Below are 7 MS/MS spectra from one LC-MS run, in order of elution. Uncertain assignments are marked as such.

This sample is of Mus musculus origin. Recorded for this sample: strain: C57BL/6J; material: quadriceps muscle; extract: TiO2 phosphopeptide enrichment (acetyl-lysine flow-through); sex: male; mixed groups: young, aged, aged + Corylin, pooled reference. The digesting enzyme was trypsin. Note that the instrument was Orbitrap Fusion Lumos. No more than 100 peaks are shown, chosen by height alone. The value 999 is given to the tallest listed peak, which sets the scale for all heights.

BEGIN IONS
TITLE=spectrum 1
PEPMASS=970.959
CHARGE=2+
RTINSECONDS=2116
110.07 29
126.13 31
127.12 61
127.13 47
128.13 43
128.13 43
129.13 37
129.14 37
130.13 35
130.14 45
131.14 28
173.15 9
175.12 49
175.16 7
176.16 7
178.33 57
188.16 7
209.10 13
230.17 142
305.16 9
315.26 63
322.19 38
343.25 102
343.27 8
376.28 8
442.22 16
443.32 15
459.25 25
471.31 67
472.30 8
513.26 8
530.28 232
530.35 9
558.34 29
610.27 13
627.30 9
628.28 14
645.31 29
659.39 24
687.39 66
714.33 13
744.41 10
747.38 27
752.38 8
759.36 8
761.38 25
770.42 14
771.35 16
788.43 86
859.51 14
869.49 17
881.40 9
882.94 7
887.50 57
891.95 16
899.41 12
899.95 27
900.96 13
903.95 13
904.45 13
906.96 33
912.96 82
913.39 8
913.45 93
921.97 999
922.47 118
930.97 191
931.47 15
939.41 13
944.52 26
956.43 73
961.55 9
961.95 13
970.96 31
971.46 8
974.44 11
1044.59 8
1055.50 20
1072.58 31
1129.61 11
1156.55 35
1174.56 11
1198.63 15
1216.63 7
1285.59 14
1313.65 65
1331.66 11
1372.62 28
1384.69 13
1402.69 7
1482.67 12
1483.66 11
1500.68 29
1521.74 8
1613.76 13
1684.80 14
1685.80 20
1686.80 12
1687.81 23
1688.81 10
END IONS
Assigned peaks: y1 175.12, y2 322.19, y3 459.25, y4 530.28, y5 645.31, y9 974.44, y11 1174.56, b1 343.25, b2 471.31, b12 1482.67, y2-NH3 305.16, y3-NH3 442.22, y4-NH3 513.26, y5-H2O 627.30, y5-NH3 628.28, y6-H2O 714.33, y7-H2O 771.35, y8-H2O 899.41, y9-H2O 956.43, y10-H2O 1055.50, y11-H2O 1156.55, y12-H2O 1285.59, y13-H3PO4 1372.62, y14-H3PO4 1500.68, b5-H3PO4 770.42, b6-H3PO4 869.49, b10-H3PO4 1198.63, b11-H3PO4 1313.65, b12-H3PO4 1384.69, b13-H3PO4 1521.74, b13-H3PO4 2+ 761.38, a1 315.26, a2 443.32, precursor-H3PO4 2+ 921.97, precursor-H2O 2+ 961.95, precursor 2+ 970.96, int. AH 209.10, immonium H 110.07, whole tag 230.17, reporter ion 126.13, reporter ion 127.12, reporter ion 127.13, reporter ion 128.13, reporter ion 128.13, reporter ion 129.13, reporter ion 129.14, reporter ion 130.13, reporter ion 130.14, reporter ion 131.14, precursor-H3PO4 2+ 13C 922.47, precursor 2+ 13C 971.46
ID: [TMT6plex]-IQS[Phospho]Q[Deamidated]TVGQGSDAHFR (0.90)
Formula: C76[13C]4H127N23[15N]O30P; Cleavages seen: 9 of 14; Neutral mass: 1939.903 Da

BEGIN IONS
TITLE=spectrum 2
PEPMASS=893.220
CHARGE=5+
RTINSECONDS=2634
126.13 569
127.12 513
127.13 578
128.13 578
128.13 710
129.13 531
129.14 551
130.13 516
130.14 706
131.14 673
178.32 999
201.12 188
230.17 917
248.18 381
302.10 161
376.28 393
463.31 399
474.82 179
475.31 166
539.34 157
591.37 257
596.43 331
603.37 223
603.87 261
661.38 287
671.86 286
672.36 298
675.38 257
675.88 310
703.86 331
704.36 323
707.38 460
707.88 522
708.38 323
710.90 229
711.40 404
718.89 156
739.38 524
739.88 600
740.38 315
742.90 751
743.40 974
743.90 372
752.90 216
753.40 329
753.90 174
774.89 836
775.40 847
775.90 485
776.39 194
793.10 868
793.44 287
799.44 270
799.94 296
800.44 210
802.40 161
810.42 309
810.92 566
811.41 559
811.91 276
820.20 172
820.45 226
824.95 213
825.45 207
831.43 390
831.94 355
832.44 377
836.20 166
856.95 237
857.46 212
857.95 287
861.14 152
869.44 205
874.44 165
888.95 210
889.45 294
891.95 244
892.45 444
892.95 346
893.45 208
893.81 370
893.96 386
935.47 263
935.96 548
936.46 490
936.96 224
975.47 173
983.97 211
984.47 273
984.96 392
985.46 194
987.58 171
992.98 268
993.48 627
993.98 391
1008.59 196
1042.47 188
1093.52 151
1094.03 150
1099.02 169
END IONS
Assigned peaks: y1 376.28, y2 463.31, y3 591.37, y4 2+ 474.82, y5 2+ 539.34, y6 2+ 603.37, y9-H3PO4 2+ 752.90, y10-H3PO4 2+ 810.42, y12-H3PO4 2+ 935.47, b9-NH3 2+ 739.88, b12-H2O 2+ 888.95, b12-NH3 2+ 889.45, int. GED 302.10, whole tag 230.17, reporter ion 126.13, reporter ion 127.12, reporter ion 127.13, reporter ion 128.13, reporter ion 128.13, reporter ion 129.13, reporter ion 129.14, reporter ion 130.13, reporter ion 130.14, reporter ion 131.14, y4 2+ 13C 475.31, y6 2+ 13C 603.87, b9-NH3 2+ 13C 740.38, y9-H3PO4 2+ 13C 753.40, y9-H3PO4 2+ 13C2 753.90, y10-H3PO4 2+ 13C 810.92, y10-H3PO4 2+ 13C2 811.41, y10-H3PO4 2+ 13C3 811.91, y12-H3PO4 2+ 13C 935.96, y12-H3PO4 2+ 13C2 936.46, y12-H3PO4 2+ 13C3 936.96
ID: [TMT6plex]-MK[TMT6plex]VEMMSEAALN[Deamidated]GNGEDLNSYDS[Phospho]DDQEK[TMT6plex]QSK[TMT6plex] selected as M+1 (0.30); alternatively [TMT6plex]-MK[TMT6plex]VEMMSEAALNGN[Deamidated]GEDLNSYDS[Phospho]DDQEK[TMT6plex]QSK[TMT6plex] selected as M+1 (0.25); alternatively [TMT6plex]-MK[TMT6plex]VEMMSEAALNGNGEDLN[Deamidated]SYDS[Phospho]DDQEK[TMT6plex]QSK[TMT6plex] selected as M+1 (0.15); alternatively [TMT6plex]-MK[TMT6plex]VEMMSEAALNGNGEDLNSYDS[Phospho]DDQ[Deamidated]EK[TMT6plex]QSK[TMT6plex] selected as M+1 (0.10)
Neutral mass: 4461.064 Da (M+1 peak)

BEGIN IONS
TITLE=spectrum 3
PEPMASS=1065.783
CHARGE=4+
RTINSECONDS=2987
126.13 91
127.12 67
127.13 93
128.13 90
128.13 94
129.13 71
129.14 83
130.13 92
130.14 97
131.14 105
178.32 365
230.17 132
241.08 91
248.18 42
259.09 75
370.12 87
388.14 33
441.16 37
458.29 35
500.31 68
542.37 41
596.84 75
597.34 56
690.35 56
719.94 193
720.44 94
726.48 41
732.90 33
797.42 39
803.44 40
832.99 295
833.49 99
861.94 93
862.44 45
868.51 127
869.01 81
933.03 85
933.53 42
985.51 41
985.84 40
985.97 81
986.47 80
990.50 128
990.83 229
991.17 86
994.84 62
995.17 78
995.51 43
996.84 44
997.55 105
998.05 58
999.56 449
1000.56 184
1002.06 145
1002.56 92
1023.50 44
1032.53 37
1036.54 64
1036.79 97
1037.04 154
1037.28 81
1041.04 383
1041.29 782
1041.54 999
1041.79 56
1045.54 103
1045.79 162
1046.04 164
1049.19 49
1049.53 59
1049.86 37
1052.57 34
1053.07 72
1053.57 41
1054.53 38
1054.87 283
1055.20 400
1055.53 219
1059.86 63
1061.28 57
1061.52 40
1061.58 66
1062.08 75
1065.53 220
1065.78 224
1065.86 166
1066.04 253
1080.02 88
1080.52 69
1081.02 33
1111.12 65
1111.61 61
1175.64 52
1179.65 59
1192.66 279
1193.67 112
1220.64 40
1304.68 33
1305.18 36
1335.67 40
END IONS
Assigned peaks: y8 690.35, y9 803.44, y11 999.56, b2 500.31, y13-H3PO4 1179.65, y15-H3PO4 2+ 732.90, y16-H3PO4 2+ 797.42, y17-H3PO4 2+ 861.94, y21-H3PO4 2+ 1080.02, whole tag 230.17, reporter ion 126.13, reporter ion 127.12, reporter ion 127.13, reporter ion 128.13, reporter ion 128.13, reporter ion 129.13, reporter ion 129.14, reporter ion 130.13, reporter ion 130.14, reporter ion 131.14, y17-H3PO4 2+ 13C 862.44, y11 13C 1000.56, y21-H3PO4 2+ 13C 1080.52, y21-H3PO4 2+ 13C2 1081.02
ID: [TMT6plex]-NRPPLAAGANSK[TMT6plex]GPPDFSSDEEREPT[Phospho]PVLGSGASVGR selected as M+2 (0.85)
Formula: C173[13C]8H292N51[15N]2O63P; Cleavages seen: 4 of 36; Neutral mass: 4259.103 Da (M+2 peak)

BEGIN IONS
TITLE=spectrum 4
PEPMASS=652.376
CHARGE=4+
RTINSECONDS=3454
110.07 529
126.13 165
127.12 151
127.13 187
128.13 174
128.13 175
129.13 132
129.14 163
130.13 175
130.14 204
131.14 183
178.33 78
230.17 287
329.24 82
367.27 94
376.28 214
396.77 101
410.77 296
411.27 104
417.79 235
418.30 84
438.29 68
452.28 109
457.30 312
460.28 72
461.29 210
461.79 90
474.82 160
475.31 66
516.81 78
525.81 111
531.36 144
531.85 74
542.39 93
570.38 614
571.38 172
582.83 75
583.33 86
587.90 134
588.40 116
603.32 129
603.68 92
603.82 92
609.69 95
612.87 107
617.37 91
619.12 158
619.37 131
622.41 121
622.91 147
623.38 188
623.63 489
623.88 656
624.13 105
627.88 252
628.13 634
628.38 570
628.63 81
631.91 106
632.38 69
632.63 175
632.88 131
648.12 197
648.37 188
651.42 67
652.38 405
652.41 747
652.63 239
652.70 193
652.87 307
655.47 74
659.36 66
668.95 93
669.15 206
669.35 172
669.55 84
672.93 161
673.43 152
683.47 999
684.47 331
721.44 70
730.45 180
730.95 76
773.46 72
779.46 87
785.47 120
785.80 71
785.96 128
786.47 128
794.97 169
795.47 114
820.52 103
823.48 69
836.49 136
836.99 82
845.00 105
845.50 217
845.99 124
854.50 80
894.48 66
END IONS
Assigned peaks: y1 376.28, y2 2+ 367.27, y3 2+ 417.79, y4 2+ 474.82, y5 2+ 531.36, y6 2+ 587.90, b1 329.24, b2 457.30, b3 570.38, b4 683.47, b5 820.52, b5 2+ 410.77, b6 2+ 461.29, y7-H3PO4 2+ 622.41, y8-H3PO4 2+ 672.93, b6-H2O 2+ 452.28, b7-NH3 2+ 516.81, a3 542.39, a4 655.47, immonium H 110.07, whole tag 230.17, reporter ion 126.13, reporter ion 127.12, reporter ion 127.13, reporter ion 128.13, reporter ion 128.13, reporter ion 129.13, reporter ion 129.14, reporter ion 130.13, reporter ion 130.14, reporter ion 131.14, b5 2+ 13C 411.27, y3 2+ 13C 418.30, b6 2+ 13C 461.79, b3 13C 571.38, y6 2+ 13C 588.40, y7-H3PO4 2+ 13C 622.91, y8-H3PO4 2+ 13C 673.43, b4 13C 684.47
ID: [TMT6plex]-VQLLHTQNTS[Phospho]LINTK[TMT6plex]K[TMT6plex] selected as M+1 (0.45); alternatively [TMT6plex]-VQLLHT[Phospho]QN[Deamidated]TSLINTK[TMT6plex]K[TMT6plex] (0.35); alternatively [TMT6plex]-VQLLHT[Phospho]Q[Deamidated]NTSLINTK[TMT6plex]K[TMT6plex] (0.15)
Neutral mass: 2605.475 Da (M+1 peak)

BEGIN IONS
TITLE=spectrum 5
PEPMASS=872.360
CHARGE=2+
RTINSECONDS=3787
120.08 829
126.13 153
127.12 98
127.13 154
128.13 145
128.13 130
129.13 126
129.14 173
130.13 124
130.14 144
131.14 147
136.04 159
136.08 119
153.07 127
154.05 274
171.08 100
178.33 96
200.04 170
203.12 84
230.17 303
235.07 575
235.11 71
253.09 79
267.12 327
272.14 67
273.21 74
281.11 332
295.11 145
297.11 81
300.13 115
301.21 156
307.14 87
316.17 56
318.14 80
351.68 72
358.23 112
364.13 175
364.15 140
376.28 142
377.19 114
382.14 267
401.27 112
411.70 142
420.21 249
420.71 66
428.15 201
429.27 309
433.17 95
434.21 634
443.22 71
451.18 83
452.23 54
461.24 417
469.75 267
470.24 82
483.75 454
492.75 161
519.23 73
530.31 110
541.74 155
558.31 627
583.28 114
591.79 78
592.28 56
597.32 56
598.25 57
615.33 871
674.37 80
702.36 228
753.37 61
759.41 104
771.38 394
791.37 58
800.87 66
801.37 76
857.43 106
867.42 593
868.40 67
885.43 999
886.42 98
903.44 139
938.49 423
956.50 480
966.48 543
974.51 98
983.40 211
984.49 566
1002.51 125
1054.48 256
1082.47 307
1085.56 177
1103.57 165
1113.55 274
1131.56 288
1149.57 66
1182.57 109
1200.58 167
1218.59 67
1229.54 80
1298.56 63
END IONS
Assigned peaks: y2 281.11, y3 428.15, b1 301.21, b2 358.23, b3 429.27, b4 558.31, b5 615.33, b6 702.36, b8 983.40, b9 1082.47, b10 1229.54, y3-CH4SO 364.15, y4-CH4SO 451.18, y5-CH4SO 598.25, b5-H2O 597.32, b7-H3PO4 771.38, b8-H3PO4 885.43, b9-H3PO4 984.49, b10-H3PO4 1131.56, b11-H3PO4 1218.59, b11-H2O 1298.56, a1 273.21, a3 401.27, a4 530.31, a6 674.37, a9 1054.48, int. FSM[Oxidation]-H2O 364.13, int. FSM[Oxidation] 382.14, immonium F 120.08, whole tag 230.17, reporter ion 126.13, reporter ion 127.12, reporter ion 127.13, reporter ion 128.13, reporter ion 128.13, reporter ion 129.13, reporter ion 129.14, reporter ion 130.13, reporter ion 130.14, reporter ion 131.14
ID: [TMT6plex]-AGAEGSS[Phospho]NVFSM[Oxidation]FD (0.98)
Formula: C68[13C]4H108N16[15N]O29PS; Cleavages seen: 11 of 13; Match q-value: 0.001; Neutral mass: 1742.705 Da

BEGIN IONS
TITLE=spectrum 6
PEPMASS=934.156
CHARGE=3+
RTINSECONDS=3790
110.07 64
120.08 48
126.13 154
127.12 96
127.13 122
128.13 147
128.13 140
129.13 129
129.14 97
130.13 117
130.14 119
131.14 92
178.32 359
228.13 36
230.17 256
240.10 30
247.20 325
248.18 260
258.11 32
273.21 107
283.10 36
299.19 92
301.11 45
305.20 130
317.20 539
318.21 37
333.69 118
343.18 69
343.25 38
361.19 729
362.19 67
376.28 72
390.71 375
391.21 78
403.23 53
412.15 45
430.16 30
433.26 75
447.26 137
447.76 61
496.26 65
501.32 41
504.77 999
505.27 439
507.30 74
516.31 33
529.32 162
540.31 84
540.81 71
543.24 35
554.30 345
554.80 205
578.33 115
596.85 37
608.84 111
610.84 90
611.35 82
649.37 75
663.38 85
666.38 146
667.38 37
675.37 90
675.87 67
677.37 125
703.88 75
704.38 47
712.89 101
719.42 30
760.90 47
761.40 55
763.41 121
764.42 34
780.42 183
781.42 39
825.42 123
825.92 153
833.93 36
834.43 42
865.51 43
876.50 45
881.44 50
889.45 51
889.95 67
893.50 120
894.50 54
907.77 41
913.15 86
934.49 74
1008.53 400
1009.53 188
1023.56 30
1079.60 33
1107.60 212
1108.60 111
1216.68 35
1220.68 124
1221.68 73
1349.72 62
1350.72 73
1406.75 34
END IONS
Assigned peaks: none made
ID: no reliable match
Neutral mass: 2799.446 Da

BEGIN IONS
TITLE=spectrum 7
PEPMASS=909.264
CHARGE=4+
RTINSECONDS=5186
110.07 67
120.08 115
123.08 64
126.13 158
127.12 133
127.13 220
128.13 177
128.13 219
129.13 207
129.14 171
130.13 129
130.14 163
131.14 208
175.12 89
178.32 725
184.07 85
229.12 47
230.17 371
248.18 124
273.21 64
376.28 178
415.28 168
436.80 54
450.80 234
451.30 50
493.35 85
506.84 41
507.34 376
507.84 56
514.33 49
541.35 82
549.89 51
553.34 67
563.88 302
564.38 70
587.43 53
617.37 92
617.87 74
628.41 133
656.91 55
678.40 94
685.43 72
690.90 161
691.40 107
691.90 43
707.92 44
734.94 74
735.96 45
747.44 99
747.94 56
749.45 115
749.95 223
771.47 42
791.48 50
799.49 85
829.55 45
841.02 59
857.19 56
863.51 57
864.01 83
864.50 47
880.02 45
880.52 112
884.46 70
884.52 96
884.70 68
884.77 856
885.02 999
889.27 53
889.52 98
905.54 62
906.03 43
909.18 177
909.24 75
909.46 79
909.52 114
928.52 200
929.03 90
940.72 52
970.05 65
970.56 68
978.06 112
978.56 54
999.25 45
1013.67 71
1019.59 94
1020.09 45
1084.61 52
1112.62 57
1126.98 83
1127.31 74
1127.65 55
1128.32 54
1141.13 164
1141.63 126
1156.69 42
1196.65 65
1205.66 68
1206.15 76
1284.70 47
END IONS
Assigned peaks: y1 175.12, b1 587.43, b3 829.55, b3 2+ 415.28, b4 2+ 450.80, b5 1013.67, b5 2+ 507.34, b6 2+ 563.88, b7 2+ 628.41, b8 2+ 656.91, b9 2+ 685.43, b10 2+ 749.95, b11 2+ 799.49, b12 2+ 864.01, b13 2+ 928.52, b14 2+ 978.06, b21 3+ 999.25, y5-H3PO4 541.35, y7-H3PO4 2+ 514.33, y8-H3PO4 1156.69, y10-H3PO4 2+ 678.40, y11-H3PO4 2+ 734.94, y12-H3PO4 2+ 791.48, y13-H3PO4 2+ 841.02, y14-H3PO4 2+ 905.54, y15-H3PO4 2+ 970.05, y16-H3PO4 2+ 1019.59, y18-H3PO4 2+ 1112.62, y19-H3PO4 2+ 1141.13, y20-H3PO4 2+ 1205.66, precursor-H3PO4 4+ 884.77, int. EV 229.12, whole tag 230.17, reporter ion 126.13, reporter ion 127.12, reporter ion 127.13, reporter ion 128.13, reporter ion 128.13, reporter ion 129.13, reporter ion 129.14, reporter ion 130.13, reporter ion 130.14, reporter ion 131.14, b4 2+ 13C 451.30, b5 2+ 13C 507.84, b6 2+ 13C 564.38, b12 2+ 13C 864.50, precursor-H3PO4 4+ 13C 885.02, y14-H3PO4 2+ 13C 906.03, b13 2+ 13C 929.03, y15-H3PO4 2+ 13C 970.56, b14 2+ 13C 978.56, y16-H3PO4 2+ 13C 1020.09, y19-H3PO4 2+ 13C 1141.63, y20-H3PO4 2+ 13C 1206.15
ID: [TMT6plex]-K[TMT6plex]LEALLQ[Deamidated]GGEVEEVILQAEK[TMT6plex]ELS[Phospho]LAR (0.90)
Formula: C150[13C]12H277N35[15N]3O52P; Cleavages seen: 15 of 25; Neutral mass: 3633.027 Da